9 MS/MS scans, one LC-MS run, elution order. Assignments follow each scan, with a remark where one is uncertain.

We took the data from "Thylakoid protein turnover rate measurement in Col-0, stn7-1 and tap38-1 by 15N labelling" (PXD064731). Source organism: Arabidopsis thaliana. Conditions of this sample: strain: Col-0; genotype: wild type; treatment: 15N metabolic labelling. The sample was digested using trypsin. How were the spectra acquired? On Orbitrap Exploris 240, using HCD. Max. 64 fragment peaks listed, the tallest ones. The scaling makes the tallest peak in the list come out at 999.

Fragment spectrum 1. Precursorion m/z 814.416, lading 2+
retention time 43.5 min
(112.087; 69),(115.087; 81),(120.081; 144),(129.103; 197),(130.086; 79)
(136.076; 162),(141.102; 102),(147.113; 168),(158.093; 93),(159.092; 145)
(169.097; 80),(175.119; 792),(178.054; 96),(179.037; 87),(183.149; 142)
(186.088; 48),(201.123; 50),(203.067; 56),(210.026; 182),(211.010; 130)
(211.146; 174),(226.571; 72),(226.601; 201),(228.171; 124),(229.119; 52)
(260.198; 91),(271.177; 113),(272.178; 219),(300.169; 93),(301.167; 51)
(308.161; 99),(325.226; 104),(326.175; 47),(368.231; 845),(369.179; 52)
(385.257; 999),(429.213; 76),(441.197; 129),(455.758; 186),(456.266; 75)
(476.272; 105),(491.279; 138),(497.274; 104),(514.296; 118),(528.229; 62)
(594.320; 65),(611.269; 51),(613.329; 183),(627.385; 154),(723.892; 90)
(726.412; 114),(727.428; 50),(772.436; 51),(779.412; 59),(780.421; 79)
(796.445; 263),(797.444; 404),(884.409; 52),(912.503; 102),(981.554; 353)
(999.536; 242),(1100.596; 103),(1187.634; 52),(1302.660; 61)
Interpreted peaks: {"147.113": "y1", "260.198": "y2", "476.272": "y4", "613.329": "y5", "726.412": "y6", "912.503": "y8", "999.536": "y9", "1100.596": "y10", "1187.634": "y11", "594.320": "y11^2", "1302.660": "y12", "326.175": "b3", "441.197": "b4", "528.229": "b5", "129.103": "y1-H2O", "130.086": "y1-NH3", "981.554": "y9-H2O", "491.279": "y9-H2O^2", "308.161": "b3-H2O", "611.269": "b6-H2O", "884.409": "b9-H2O"}
ID: [-17.0265]-QTIDSTSSVLHSELK
Certainty: 99%

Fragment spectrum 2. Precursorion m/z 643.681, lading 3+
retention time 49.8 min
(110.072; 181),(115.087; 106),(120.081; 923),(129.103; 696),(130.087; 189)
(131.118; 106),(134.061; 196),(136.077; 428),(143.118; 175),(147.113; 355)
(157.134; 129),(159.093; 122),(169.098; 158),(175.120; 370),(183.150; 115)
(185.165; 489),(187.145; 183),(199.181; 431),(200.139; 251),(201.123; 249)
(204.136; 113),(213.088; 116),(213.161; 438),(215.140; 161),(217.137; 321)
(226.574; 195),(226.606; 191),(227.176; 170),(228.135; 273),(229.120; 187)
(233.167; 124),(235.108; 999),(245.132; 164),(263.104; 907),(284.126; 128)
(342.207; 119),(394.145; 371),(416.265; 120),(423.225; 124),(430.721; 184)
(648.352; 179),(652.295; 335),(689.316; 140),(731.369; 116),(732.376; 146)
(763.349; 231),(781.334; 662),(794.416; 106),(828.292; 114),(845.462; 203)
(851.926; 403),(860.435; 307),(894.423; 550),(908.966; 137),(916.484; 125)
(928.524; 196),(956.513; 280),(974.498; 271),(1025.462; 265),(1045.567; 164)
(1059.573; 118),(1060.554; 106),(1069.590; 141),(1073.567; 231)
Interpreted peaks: {"175.120": "y1", "416.265": "y4", "648.352": "y6", "860.435": "y8", "430.721": "y8^2", "794.416": "y14^2", "851.926": "y15^2", "227.176": "b2", "342.207": "b3", "956.513": "b8", "1069.590": "b9", "199.181": "a2"}
ID: LLDVTREELPDTMAAVR
Certainty: 90%

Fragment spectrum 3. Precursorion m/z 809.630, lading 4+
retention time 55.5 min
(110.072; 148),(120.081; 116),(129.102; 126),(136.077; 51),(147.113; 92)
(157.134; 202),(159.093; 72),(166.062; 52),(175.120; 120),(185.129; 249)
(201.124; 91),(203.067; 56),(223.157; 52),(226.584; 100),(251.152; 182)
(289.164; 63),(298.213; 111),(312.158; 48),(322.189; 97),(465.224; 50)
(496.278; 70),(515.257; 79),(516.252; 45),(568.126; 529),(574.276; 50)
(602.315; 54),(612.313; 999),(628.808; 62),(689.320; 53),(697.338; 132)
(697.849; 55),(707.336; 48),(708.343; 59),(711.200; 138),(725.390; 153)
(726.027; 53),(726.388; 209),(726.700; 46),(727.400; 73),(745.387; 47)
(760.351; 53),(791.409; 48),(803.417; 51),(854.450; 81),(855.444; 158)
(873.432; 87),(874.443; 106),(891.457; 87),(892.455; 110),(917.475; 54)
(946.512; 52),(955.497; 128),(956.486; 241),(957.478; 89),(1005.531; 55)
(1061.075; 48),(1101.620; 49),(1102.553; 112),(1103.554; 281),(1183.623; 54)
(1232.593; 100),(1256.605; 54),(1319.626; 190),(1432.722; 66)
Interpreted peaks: {"175.120": "y1", "322.189": "y2", "574.276": "y4", "1256.605": "y11", "628.808": "y11^2", "697.338": "y12^2", "465.224": "y12^3", "803.417": "y14^2", "917.475": "y16^2", "203.067": "b2", "110.072": "imm. H", "120.081": "imm. F", "159.093": "imm. W"}
ID: SDSQWHFNEDGVDLVIHGPTGEQIHDFR
Certainty: 90%
Likely interfering peptide: AILSEFTEIPPENR, charge 2, m/z 808.42; its peaks: b2 185.129, y2 289.164, b3 298.213, y4 515.257, y5 612.313, y9 1102.553

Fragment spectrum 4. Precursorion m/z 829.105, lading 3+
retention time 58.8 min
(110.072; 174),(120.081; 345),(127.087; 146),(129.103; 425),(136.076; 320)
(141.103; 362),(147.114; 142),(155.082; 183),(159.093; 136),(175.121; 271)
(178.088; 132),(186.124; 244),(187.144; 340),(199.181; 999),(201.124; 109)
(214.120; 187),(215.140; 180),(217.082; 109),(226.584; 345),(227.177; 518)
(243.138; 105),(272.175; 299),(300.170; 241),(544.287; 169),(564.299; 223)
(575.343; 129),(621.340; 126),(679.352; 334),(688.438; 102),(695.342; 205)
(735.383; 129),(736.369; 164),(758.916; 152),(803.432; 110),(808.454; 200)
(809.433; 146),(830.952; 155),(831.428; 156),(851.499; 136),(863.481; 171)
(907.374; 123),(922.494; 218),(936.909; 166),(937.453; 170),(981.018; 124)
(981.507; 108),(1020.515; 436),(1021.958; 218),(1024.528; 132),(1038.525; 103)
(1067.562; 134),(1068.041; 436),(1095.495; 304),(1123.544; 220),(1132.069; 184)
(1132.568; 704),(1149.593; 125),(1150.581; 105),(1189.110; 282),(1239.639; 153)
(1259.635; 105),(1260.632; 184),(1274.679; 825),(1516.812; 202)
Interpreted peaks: {"147.114": "y1", "564.299": "y6", "695.342": "y7", "214.120": "b2", "863.481": "b8", "129.103": "y1-H2O", "1024.528": "b20-H2O^2", "186.124": "a2", "110.072": "imm. H"}
ID: NVVVHNLSPGMVTTDLLMSGATTK
Certainty: 60%

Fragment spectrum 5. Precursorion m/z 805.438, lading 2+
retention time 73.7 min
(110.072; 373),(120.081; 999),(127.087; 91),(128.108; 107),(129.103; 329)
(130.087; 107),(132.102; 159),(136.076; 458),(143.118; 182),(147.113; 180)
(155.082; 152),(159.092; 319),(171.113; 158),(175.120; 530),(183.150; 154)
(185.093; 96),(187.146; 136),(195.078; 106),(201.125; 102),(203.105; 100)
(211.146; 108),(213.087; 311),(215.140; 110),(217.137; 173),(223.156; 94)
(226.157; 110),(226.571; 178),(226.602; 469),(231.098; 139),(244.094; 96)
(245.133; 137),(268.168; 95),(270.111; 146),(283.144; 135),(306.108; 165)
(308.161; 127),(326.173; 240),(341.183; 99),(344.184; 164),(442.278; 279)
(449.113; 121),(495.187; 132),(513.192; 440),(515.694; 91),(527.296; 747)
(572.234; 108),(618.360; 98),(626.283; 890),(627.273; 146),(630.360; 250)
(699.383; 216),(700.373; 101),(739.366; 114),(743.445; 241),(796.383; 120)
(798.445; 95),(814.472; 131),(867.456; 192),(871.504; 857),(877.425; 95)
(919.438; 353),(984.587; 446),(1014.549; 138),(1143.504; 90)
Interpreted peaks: {"175.120": "y1", "442.278": "y4", "630.360": "y6", "743.445": "y7", "814.472": "y8", "871.504": "y9", "984.587": "y10", "270.111": "b3", "513.192": "b5", "626.283": "b6", "739.366": "b7", "796.383": "b8", "495.187": "b5-H2O", "268.168": "int(PAV)"}
ID: [-17.0265]-QGTENLLGALSTPAVR
Certainty: 98%

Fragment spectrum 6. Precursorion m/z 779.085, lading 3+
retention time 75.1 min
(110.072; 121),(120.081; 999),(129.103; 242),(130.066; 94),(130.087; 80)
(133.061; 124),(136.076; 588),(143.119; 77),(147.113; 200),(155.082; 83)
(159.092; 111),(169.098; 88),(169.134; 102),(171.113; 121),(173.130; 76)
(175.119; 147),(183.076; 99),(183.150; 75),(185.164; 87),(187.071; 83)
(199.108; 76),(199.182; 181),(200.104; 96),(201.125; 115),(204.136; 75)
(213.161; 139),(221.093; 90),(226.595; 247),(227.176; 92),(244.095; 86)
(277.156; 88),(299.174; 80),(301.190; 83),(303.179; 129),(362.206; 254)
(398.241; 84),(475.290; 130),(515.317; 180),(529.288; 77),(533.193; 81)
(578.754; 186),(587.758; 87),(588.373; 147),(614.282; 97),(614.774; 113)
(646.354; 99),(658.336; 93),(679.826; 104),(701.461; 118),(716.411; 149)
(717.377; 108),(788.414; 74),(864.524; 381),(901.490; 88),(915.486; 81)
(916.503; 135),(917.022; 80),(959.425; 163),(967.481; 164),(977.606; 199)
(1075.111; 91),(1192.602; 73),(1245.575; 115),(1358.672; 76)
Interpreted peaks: {"147.113": "y1", "362.206": "y3", "475.290": "y4", "588.373": "y5", "701.461": "y6", "864.524": "y7", "977.606": "y8", "529.288": "b5", "658.336": "b6", "959.425": "b9", "587.758": "b11^2", "679.826": "b13^2", "129.103": "y1-H2O", "130.087": "y1-NH3", "578.754": "b11-H2O^2", "614.282": "b12-H2O^2", "614.774": "b12-NH3^2", "169.098": "int(PA)", "173.130": "int(LS-CO)", "187.071": "int(AD)", "199.182": "int(LI-CO)", "201.125": "int(LS)", "227.176": "int(LI)", "244.095": "int(DQ)", "277.156": "int(IY)", "120.081": "imm. F", "136.076": "imm. Y"}
ID: GRPAFEADDQSALIYLLLSQK
Certainty: 99%

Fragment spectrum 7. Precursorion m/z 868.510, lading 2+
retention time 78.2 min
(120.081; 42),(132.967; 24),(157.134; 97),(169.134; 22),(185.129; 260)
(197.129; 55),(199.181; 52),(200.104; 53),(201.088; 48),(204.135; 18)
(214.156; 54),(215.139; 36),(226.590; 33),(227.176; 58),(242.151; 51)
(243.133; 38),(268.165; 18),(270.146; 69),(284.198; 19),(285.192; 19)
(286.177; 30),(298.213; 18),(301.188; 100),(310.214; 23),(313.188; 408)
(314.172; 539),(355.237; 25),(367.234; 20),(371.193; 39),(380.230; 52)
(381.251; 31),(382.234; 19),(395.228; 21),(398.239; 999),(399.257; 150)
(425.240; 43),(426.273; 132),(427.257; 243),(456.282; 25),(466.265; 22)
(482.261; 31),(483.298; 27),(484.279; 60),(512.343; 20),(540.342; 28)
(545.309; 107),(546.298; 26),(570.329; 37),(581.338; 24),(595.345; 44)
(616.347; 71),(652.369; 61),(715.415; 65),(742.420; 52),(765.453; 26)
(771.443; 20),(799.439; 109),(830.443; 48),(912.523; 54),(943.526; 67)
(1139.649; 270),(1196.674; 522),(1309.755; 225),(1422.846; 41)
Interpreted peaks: {"204.135": "y2", "301.188": "y3", "398.239": "y4", "545.309": "y5", "616.347": "y6", "715.415": "y7", "830.443": "y8", "943.526": "y9", "1139.649": "y11", "570.329": "y11^2", "1196.674": "y12", "1309.755": "y13", "1422.846": "y14", "185.129": "b2", "313.188": "b3", "426.273": "b4", "380.230": "y4-H2O", "157.134": "a2", "285.192": "a3", "169.134": "int(PV-CO)", "197.129": "int(PV)", "199.181": "int(II-CO)", "200.104": "int(AQ)", "214.156": "int(QI-CO)", "227.176": "int(II)", "242.151": "int(QI)", "268.165": "int(IGP)", "284.198": "int(IIG)", "310.214": "int(PVL)", "355.237": "int(QII)", "367.234": "int(IGPV)", "381.251": "int(IIGP)", "425.240": "int(PVLD)", "427.257": "int(VLDV)", "595.345": "int(PVLDVA)", "120.081": "imm. F"}
ID: IAQIIGPVLDVAFPPGK selected as M+1
Certainty: 90%

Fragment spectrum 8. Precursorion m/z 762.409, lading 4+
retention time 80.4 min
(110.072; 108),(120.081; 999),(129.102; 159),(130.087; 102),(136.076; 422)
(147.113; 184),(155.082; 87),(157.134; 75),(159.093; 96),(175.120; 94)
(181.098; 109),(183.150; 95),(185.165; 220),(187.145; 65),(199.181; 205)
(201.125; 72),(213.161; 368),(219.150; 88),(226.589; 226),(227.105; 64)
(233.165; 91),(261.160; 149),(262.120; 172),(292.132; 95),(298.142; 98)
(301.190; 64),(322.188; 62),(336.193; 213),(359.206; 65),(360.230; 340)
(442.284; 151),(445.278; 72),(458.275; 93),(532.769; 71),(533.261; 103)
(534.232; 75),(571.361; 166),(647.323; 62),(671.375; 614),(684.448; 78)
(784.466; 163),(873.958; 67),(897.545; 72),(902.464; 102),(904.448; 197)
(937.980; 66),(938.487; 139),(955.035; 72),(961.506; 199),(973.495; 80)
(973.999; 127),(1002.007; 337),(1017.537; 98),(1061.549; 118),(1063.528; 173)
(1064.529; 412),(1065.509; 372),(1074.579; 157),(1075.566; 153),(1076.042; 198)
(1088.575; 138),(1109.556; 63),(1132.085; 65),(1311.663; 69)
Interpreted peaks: {"147.113": "y1", "261.160": "y2", "445.278": "y4", "671.375": "y6", "336.193": "y6^2", "784.466": "y7", "897.545": "y8", "292.132": "b2", "873.958": "b14^2", "902.464": "b15^2", "937.980": "b16^2", "973.495": "b17^2", "1002.007": "b18^2", "1132.085": "b20^2", "129.102": "y1-H2O", "130.087": "y1-NH3", "298.142": "int(PEA)", "322.188": "int(IHA)", "110.072": "imm. H", "120.081": "imm. F", "136.076": "imm. Y", "159.093": "imm. W", "938.487": "b16^2 isotope", "973.999": "b17^2 isotope"}
ID: YQAFELIHARWAM[+15.9949]LGAAGFIIPEALNK
Certainty: 90%

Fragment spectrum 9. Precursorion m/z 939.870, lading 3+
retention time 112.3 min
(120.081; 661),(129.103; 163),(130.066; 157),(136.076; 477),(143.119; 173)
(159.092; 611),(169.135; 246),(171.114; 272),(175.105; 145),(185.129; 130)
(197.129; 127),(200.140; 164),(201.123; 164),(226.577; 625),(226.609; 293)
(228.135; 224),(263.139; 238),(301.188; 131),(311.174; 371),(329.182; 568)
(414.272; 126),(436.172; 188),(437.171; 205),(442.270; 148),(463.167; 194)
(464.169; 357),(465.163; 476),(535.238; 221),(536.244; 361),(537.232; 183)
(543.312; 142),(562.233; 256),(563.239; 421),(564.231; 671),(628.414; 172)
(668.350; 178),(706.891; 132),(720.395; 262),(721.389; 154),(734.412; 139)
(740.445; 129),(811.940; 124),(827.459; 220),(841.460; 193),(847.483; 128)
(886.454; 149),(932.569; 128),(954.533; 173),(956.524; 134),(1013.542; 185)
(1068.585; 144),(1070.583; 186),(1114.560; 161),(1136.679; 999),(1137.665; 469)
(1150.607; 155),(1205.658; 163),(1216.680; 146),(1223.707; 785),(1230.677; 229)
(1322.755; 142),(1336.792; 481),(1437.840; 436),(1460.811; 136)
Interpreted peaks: {"175.105": "y2", "628.414": "y6", "171.114": "b2", "228.135": "b3", "841.460": "b8", "954.533": "b9", "1068.585": "b11", "811.940": "b16-H2O^2", "143.119": "a2", "200.140": "a3", "120.081": "imm. F", "136.076": "imm. Y", "159.092": "imm. W"}
ID: AVGVTHYLLGGIATTWAFFLARIIAVG
Certainty: 90%
Likely interfering peptide: ITNLTLSPSVIFGYLLK, charge 2, m/z 940.06; its peaks: b3 329.182, b4 442.270, b5 543.312, y10 1136.679, y11 1223.707, y12 1336.792, y13 1437.840